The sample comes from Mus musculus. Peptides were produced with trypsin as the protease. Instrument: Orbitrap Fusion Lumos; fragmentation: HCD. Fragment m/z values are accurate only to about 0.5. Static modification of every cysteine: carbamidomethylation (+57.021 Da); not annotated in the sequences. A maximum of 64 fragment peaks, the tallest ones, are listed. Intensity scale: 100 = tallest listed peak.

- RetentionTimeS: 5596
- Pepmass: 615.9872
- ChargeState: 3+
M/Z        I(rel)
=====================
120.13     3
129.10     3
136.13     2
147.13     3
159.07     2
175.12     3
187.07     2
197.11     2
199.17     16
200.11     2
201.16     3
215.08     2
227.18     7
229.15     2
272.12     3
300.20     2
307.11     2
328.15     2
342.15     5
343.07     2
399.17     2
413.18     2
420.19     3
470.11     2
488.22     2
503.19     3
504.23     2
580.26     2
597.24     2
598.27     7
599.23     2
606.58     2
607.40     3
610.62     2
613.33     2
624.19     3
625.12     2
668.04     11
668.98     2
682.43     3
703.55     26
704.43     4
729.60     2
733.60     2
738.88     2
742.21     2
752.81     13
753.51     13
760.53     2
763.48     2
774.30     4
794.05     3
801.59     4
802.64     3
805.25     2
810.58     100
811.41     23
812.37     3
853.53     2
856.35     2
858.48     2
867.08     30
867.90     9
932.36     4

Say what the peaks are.
175.12 (y1); 503.19 (y8²⁺); 668.04 (y11²⁺); 703.55 (y12²⁺); 752.81 (y13²⁺); 810.58 (y14²⁺); 867.08 (y15²⁺); 227.18 (b2); 342.15 (b3); 199.17 (a2)

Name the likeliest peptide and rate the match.
ILDVASLEALNECSRR
ID confidence: 0.99

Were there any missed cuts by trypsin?
1 (after R15).

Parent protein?
Stalled ribosome sensor GCN1 (Gcn1, E9PVA8), residues 2635 to 2650.

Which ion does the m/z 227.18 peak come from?
m/z 227.18 is b2: the first 2 residues (IL), charge 1+.

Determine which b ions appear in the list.
b2 and b3.